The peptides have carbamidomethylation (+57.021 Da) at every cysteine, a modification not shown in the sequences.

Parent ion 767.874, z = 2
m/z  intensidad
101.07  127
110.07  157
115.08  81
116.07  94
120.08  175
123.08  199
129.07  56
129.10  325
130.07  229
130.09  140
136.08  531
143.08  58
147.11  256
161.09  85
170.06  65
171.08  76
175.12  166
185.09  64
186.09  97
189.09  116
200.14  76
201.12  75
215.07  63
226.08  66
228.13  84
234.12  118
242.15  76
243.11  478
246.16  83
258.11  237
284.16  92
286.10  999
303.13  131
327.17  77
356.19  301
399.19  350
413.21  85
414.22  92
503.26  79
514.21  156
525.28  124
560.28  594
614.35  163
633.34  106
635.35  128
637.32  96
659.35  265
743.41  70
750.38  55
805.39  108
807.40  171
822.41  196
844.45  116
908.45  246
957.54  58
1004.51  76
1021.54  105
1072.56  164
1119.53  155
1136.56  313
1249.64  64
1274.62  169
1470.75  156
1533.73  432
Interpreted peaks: y1 +K = 147.11 | y6 = 635.35 | y7 +D = 750.38 | y8 +G = 807.40 | y9 +T = 908.45 | y10 +L = 1021.54 | y11 +D = 1136.56 | y12 +I = 1249.64 | b2 +(+42.01)-GD = 215.07 | b3 +A = 286.10 | b4 +I = 399.19 | b5 +D = 514.21 | y1-H2O = 129.10 | y1-NH3 = 130.09 | y8-CH4SO = 743.41 | y9-CH4SO = 844.45 | y10-CH4SO = 957.54 | y10-NH3 = 1004.51 | y11-CH4SO = 1072.56 | y11-NH3 = 1119.53 | a3 = 258.11
Proposed sequence: (+42.01)-GDAIDLTGDGGVM(+15.99)KK
Estimated confidence: 99%
Calculated mass: 1533.7345 Da
Share of listed intensity explained: 39%
Residues the ladder does not order: G1-D2, G10-K14

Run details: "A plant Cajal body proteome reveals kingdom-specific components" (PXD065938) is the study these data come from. The sample originates from Nicotiana benthamiana. Conditions of this sample: material: leaf; extract: streptavidin-enriched biotinylated proteins; treatment: biotin labelling; method: Q Exactive HF, top7; pooled peak list. Protein digestion was performed with trypsin. Note that fragments of known charge are reported as if singly charged.